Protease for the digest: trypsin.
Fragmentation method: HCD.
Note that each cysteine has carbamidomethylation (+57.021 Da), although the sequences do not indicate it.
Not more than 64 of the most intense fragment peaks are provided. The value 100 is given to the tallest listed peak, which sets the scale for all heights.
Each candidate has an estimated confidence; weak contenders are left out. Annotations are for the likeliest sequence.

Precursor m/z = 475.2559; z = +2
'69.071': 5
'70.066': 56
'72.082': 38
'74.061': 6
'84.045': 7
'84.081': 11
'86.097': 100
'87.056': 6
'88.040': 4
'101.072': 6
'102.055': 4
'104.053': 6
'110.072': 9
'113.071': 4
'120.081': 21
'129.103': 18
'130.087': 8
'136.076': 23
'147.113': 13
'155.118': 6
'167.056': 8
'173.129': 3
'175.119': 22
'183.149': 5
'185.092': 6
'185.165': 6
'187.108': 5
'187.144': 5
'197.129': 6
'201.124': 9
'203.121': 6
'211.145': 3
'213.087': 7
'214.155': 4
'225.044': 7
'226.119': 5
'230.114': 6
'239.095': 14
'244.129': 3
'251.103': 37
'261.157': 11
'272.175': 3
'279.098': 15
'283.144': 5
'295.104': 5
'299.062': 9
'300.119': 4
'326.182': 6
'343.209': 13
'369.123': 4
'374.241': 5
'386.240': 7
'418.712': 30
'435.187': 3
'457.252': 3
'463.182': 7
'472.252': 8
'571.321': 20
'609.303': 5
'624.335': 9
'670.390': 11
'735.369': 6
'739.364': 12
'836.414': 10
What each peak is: y1 at 147.113; y2 at 261.157; y3 at 374.241; y5 at 624.335; y6 at 739.364; y7 at 836.414; y7^2+ at 418.712; b2 at 211.145; y1-H2O at 129.103; y1-NH3 at 130.087; y2-NH3 at 244.129; a2 at 183.149; int PDS at 300.119; int PDSY at 463.182; Imm-P at 70.066; Imm-K-NH3 at 84.081; Imm-L/I at 86.097; Imm-N at 87.056; Imm-D at 88.040; Imm-Y at 136.076
Candidate: IPDSYINK
Confidence: very high
PTMs: none; Molecular formula: C43H68N10O14; Error: +5.9 ppm; Intensity explained: 46%; Backbone bonds with an ion: 6 of 7; Order not shown by the fragments: S4-Y5